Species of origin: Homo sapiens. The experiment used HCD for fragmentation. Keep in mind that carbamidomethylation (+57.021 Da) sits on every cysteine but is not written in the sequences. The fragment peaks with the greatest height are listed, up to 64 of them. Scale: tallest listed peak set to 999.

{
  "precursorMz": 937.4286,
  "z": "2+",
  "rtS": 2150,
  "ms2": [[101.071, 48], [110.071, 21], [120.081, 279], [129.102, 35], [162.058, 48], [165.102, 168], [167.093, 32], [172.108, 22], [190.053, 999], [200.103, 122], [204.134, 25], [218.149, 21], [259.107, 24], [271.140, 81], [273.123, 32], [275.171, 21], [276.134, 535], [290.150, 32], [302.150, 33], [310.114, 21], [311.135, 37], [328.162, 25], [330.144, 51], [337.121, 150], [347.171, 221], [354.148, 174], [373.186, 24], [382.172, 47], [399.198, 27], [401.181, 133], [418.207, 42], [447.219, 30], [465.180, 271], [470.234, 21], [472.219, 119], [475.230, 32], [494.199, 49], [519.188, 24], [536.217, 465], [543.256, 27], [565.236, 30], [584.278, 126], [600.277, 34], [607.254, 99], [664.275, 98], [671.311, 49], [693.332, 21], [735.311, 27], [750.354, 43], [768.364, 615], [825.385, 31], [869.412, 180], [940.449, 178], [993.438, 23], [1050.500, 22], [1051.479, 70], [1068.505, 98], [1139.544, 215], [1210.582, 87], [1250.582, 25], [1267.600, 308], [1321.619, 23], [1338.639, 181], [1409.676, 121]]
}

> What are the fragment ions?
y5 (447.219), y6 +H (584.278), y7 +S (671.311), y8 +P (768.364), y9 +T (869.412), y10 +A (940.449), y11 +Q (1068.505), y12 +A (1139.544), y13 +A (1210.582), y14 +G (1267.600), y15 +A (1338.639), y16 +A (1409.676), b1 +[+42.0106]-M[+15.9949] (190.053), b2 +F (337.121), b3 +Q (465.180), b4 +A (536.217), b5 +A (607.254), b6 +G (664.275), b7 +A (735.311), y8-H2O (750.354), y11-H2O (1050.500), y11-NH3 (1051.479), y14-NH3 (1250.582), y15-NH3 (1321.619), b2-CH4SO (273.123), b3-CH4SO (401.181), b4-CH4SO (472.219), b4-NH3 (519.188), b5-CH4SO (543.256), b6-CH4SO (600.277), a1 (162.058), QA-CO internal (172.108), QA internal (200.103), QAA internal (271.140), FQ internal (276.134), QAAG internal (328.162), FQA internal (347.171), FQAA internal (418.207), immonium Q (101.071), immonium H (110.071), immonium F (120.081)

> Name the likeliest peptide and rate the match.
[+42.0106]-M[+15.9949]FQAAGAAQATPSHDAKGG
ID confidence: confident, 99%

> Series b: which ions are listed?
b1, b2, b3, b4, b5, b6 and b7.

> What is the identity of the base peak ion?
The signal at m/z 190.053 corresponds to b1, namely the first residue (M), charge 1+.

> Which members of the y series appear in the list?
y5, y6, y7, y8, y9, y10, y11, y12, y13, y14, y15 and y16.

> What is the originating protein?
LIM domain-containing protein 2 (LIMD2, Q9BT23), residues 1 to 19.